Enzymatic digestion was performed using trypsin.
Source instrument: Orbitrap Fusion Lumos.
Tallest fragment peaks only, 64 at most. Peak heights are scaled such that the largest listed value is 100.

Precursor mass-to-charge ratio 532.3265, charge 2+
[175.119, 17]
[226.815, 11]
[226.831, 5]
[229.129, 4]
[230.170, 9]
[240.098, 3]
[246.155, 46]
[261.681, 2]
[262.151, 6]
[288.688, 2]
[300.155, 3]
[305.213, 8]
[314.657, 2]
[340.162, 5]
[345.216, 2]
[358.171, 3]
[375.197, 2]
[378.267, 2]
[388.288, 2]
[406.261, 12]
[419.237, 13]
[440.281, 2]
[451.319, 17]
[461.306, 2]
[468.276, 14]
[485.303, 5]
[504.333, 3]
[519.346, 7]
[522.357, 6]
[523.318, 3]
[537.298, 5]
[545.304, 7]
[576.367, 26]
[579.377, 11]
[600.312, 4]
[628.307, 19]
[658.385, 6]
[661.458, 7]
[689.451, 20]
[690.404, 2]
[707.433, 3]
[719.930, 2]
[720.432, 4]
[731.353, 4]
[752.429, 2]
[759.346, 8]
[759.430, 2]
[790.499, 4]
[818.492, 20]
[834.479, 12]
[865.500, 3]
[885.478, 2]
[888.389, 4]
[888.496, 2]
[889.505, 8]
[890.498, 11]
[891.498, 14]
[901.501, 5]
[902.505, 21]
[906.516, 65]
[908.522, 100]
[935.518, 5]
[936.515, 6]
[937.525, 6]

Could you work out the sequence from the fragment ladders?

Precursor at m/z 532.3265 and 2+, hence neutral mass 1062.638 Da.

y ions: C-terminus first, starting mass water plus a proton (19.018):
y1 175.119: +156.101 = R
y2 246.155: +71.036 = A
y3 375.197: +129.042 = E
y5 545.304: +170.107 = a gap that fits A + V, or G + L/I (order open)
y6 658.385: +113.081 = L/I
From: last y ion; to: whole peptide (MH+); difference: 405.26 = T with the terminal +304.21

b-ion series, N-terminus onward, starting at 1.007 (a proton):
b1 406.261: +405.254 = T with the terminal +304.21
b2 519.346: +113.085 = L/I
b3 576.367: +57.021 = G
b4 689.451: +113.084 = L/I
b5 818.492: +129.041 = E
Difference between MH+ less water and the last b ion: 227.14 = a gap that fits A + R, or L/I + N, or Q + V (order open)

Spectrum assigned to (+304.21)-TIGIEAR (calc. 1062.636 Da). These steps cannot tell L from I.

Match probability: 99%
Fragment matches:
y1 175.119
y2-17 229.129
y2 246.155
internal-GIE 300.155
whole tag 305.213
y3-17 358.171
y3 375.197
a1 378.267
b1 406.261
b2 519.346
precursor-18(2+) 523.318
y5 545.304
b3 576.367
y6 658.385
a4 661.458
b4 689.451
a5 790.499
b5 818.492